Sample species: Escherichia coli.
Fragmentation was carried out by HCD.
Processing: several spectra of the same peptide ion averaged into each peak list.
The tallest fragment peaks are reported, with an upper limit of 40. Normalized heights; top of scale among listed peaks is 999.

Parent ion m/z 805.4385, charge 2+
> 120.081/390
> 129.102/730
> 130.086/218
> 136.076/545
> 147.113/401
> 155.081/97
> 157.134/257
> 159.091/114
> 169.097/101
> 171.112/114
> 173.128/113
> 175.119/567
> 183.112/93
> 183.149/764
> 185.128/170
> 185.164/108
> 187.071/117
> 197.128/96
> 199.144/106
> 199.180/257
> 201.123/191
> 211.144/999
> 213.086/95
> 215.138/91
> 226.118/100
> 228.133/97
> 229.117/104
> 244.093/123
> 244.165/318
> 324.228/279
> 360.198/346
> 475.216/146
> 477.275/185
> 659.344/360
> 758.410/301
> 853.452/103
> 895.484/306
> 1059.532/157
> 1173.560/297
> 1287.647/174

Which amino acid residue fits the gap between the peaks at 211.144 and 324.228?
The gap amounts to 113.084; the matching residue is leucine or isoleucine (L/I) at residue mass 113.084.

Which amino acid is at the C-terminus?
Arginine [R].

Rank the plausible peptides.
PLILDYHVALDNAR, probability 99%

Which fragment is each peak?
211.144 = b2; 183.149 = a2; 175.119 = y1; 136.076 = imm Y; 659.344 = y6; 360.198 = y3; 895.484 = y8; 758.410 = y7; 1173.560 = y10; 324.228 = b3; 157.134 = AL-CO internal; 201.123 = LD-CO internal; 185.128 = AL internal; 171.112 = VA internal; 229.117 = LD internal